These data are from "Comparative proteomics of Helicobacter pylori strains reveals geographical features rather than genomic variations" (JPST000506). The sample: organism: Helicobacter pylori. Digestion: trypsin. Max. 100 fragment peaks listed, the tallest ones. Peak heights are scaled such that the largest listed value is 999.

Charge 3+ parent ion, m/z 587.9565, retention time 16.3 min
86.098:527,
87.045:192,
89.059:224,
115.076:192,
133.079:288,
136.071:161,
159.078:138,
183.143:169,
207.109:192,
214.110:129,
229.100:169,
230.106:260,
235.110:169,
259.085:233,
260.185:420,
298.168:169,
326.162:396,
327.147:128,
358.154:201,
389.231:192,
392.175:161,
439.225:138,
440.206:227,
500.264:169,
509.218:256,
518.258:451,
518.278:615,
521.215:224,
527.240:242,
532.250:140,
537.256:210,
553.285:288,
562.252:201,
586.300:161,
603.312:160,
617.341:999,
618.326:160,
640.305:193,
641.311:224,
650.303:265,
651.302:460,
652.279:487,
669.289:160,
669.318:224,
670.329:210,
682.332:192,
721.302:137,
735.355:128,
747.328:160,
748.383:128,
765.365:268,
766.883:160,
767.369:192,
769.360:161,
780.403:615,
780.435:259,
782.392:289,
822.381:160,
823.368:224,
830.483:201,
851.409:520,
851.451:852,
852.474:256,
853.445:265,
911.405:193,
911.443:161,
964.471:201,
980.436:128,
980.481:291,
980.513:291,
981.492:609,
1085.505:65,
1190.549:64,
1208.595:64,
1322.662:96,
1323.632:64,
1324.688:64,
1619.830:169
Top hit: AASPIDNIEAYVEEIK 0.99
Modifications: none
Chemical formula: C78H124N18O28
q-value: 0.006
Taxon: Helicobacter pylori
Observed mass: 1760.848 Da
Order taken from the database: P4-I5, D6-N7, I15-K16
Explained peaks: {"260.185": "y2 +IK", "389.231": "y3 +E", "518.278": "y4 +E", "617.341": "y5 +V", "780.403": "y6 +Y", "851.451": "y7 +A", "980.481": "y8 +E", "1322.662": "y11 +DNI", "766.883": "y13 2+ +PI", "1619.830": "y14 +S", "230.106": "b3 +AAS", "669.318": "b7", "782.392": "b8 +I", "911.443": "b9 +E", "500.264": "y4-H2O", "1190.549": "y10-NH3", "537.256": "b6-H2O", "651.302": "b7-H2O", "652.279": "b7-NH3", "765.365": "b8-NH3", "964.471": "b10-H2O", "641.311": "a7", "298.168": "int(SPI)", "326.162": "int(PID)", "358.154": "int(VEE)", "392.175": "int(YVE)", "440.206": "int(PIDN)", "521.215": "int(YVEE)", "553.285": "int(PIDNI)", "682.332": "int(PIDNIE)", "86.098": "imm L/I"}